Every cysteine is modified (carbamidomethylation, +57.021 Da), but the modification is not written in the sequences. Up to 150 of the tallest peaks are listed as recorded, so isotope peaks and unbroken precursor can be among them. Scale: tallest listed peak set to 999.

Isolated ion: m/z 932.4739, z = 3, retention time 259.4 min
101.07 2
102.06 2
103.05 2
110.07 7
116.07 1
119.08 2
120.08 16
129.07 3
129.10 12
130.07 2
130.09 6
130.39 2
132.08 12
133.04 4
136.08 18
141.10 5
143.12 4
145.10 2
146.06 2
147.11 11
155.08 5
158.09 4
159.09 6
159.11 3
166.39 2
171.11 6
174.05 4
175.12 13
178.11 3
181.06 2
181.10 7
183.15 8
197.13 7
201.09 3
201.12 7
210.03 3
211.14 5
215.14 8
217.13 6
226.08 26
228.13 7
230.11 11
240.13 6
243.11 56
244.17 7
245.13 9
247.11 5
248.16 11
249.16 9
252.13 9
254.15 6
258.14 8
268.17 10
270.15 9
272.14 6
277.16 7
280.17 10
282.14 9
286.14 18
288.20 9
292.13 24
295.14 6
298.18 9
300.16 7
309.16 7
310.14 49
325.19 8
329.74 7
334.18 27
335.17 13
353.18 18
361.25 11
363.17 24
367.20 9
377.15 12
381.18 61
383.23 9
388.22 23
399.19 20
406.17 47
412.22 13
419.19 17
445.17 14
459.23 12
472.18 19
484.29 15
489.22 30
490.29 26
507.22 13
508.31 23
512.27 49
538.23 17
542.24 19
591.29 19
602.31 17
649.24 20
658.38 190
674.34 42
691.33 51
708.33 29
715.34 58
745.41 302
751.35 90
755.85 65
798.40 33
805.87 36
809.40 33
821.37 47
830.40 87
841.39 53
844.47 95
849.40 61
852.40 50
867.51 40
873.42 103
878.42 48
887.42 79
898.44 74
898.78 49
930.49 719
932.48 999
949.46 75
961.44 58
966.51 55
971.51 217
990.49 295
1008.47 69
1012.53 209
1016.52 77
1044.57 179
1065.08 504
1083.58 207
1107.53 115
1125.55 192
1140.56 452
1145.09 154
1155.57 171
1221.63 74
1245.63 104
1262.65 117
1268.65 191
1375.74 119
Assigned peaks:
| m/z | ion |
|---|---|
| 147.11 | y1 +K |
| 490.29 | y4 +TLE |
| 658.38 | y6 +PA |
| 745.41 | y7 +S |
| 844.47 | y8 +V |
| 1262.65 | y11 +W(+31.99)SL |
| 1375.74 | y12 +L |
| 1065.08 | y19(2+) |
| 1145.09 | y20(2+) +C |
| 243.11 | b2 +NQ |
| 406.17 | b3 +Y |
| 507.22 | b4 +T |
| 129.10 | y1-H2O |
| 130.09 | y1-NH3 |
| 258.14 | y2-H2O |
| 1245.63 | y11-NH3 |
| 1268.65 | y22-NH3(2+) |
| 226.08 | b2-NH3 |
| 489.22 | b4-H2O |
| 649.24 | b5-H2O |
| 252.13 | PAT-H2O internal |
| 270.15 | PAT internal |
| 280.17 | PTV-H2O internal |
| 298.18 | PTV internal |
| 383.23 | PATL internal |
| 412.22 | PTVN internal |
| 419.19 | LW(+31.99)S internal |
| 512.27 | PATLE internal |
| 101.07 | imm. Q |
| 102.06 | imm. E |
| 133.04 | imm. C(cam) |
| 136.08 | imm. Y |
| 159.09 | imm. W |
Top hit: NQYTCPTVNVDKLW(+31.99)SLVSPATLEK
How sure: 40%
Other contenders: something else - 60%

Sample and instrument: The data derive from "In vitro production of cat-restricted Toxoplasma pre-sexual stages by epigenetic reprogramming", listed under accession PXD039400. Species listed for the study: Homo sapiens and Toxoplasma gondii RH. Sample details: strain: RH AP2XII-1 mAID / AP2XI-2 mAID; material: infected human foreskin fibroblast cells; genotype: AP2XII-1 and AP2XI-2 conditional double knockdown (auxin-inducible degron); treatment: indole-3-acetic acid (AP2 depletion); time: 48 h; medium: DMEM with 10% fetal bovine serum. The sample was digested using trypsin. The mass spectrometer was Q Exactive HF.